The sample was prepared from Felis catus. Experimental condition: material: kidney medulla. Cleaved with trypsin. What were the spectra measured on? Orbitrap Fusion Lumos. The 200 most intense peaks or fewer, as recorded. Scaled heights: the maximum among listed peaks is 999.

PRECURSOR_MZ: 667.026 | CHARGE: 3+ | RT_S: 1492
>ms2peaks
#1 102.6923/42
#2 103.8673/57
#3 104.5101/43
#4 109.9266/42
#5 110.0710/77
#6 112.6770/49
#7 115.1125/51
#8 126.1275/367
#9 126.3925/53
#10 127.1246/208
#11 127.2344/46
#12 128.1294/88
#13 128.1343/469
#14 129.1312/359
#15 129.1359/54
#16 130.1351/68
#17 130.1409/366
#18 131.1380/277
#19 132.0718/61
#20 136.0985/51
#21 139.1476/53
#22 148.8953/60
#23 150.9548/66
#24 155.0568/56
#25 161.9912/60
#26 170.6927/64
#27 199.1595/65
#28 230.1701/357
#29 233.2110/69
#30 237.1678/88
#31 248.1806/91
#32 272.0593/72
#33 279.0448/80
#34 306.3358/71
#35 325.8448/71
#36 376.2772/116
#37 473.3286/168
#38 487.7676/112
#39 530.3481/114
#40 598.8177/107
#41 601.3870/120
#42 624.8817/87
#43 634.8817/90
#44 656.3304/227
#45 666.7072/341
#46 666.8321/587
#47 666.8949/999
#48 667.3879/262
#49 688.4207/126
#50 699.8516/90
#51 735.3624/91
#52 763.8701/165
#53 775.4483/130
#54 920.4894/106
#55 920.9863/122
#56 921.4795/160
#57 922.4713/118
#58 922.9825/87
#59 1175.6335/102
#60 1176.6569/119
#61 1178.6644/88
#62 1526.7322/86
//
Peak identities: 128.1343 is reporter, 126.1275 is reporter, 130.1409 is reporter, 129.1312 is reporter, 230.1701 is whole tag, 131.1380 is reporter, 656.3304 is b9²⁺, 127.1246 is reporter, 473.3286 is y2, 763.8701 is b12²⁺, 921.4795 is y7-NH3, 775.4483 is y6, 688.4207 is y5, 601.3870 is y4, 376.2772 is y1, 530.3481 is y3, 487.7676 is b6²⁺, 920.4894 is y7-H2O, 735.3624 is b11²⁺, 699.8516 is b10²⁺, 237.1678 is y2²⁺, 128.1294 is reporter, 1526.7322 is b12, 130.1351 is reporter, 129.1359 is reporter
Peptide matches: {"(tmt)-YRPEAQSYSSAGPK(tmt)": "near certain"}
PTMs: a TMT 6/10/11-plex tag on the N-terminus and a TMT 6/10/11-plex tag on K14
Elemental formula: C83[13C]8H141N21[15N]2O27
Matched intensity: 50%
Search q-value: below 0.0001
Source protein: Tight junction protein 1 (TJP1, A0ABI7WLL3)
Protein positions: 1397-1410
Neutral mass: 1998.056 Da